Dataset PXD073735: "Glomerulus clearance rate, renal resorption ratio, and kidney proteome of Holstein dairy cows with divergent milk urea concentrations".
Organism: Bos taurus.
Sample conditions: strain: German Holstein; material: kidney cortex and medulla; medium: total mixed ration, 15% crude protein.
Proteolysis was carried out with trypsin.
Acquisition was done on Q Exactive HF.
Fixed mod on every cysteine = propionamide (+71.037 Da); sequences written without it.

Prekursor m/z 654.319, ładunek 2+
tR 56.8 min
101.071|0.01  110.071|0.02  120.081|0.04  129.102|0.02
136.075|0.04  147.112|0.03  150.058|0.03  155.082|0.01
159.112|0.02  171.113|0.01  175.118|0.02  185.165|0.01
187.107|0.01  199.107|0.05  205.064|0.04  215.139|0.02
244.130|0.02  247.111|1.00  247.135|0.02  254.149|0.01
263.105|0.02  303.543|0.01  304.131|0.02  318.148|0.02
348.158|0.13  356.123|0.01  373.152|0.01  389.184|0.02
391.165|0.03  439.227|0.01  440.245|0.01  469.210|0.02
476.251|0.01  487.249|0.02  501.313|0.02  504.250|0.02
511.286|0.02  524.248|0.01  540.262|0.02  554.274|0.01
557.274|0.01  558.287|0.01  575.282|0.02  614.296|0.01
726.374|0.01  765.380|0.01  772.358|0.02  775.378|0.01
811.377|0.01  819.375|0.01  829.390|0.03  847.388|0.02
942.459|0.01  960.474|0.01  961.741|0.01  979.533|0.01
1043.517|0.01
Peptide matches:
- SVGM(ox)IAGGTGITPM (99%)
PTMs: oxidation on M4
Elemental formula: C54H94N14O19S2
Calculated monoisotopic mass: 1306.6261 Da
Intensity explained: 77%
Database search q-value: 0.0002
Protein match: NADH-cytochrome b5 reductase 3 (CYB5R3, P07514)
Location: 174-187
Measured neutral mass: 1306.623 Da
Annotation: 150.06 (y1); 159.11 (a2); 171.11 (GI internal); 187.11 (b2); 199.11 (TP internal); 205.06 (GM(ox) internal); 215.14 (IT internal); 244.13 (b3); 247.11 (y2); 304.13 (VGM(ox) internal); 318.15 (GM(ox)I internal); 348.16 (y3); 373.15 (b4-H2O); 389.18 (GM(ox)IA internal); 391.17 (b4); 476.25 (a5); 504.25 (b5); 511.29 (b6-CH4SO); 557.27 (b6-H2O); 575.28 (b6); 614.30 (b7-H2O); 726.37 (b9-CH4SO); 772.36 (b9-H2O); 829.39 (b10-H2O); 847.39 (b10); 942.46 (b11-H2O); 960.47 (b11); 1043.52 (b12-H2O)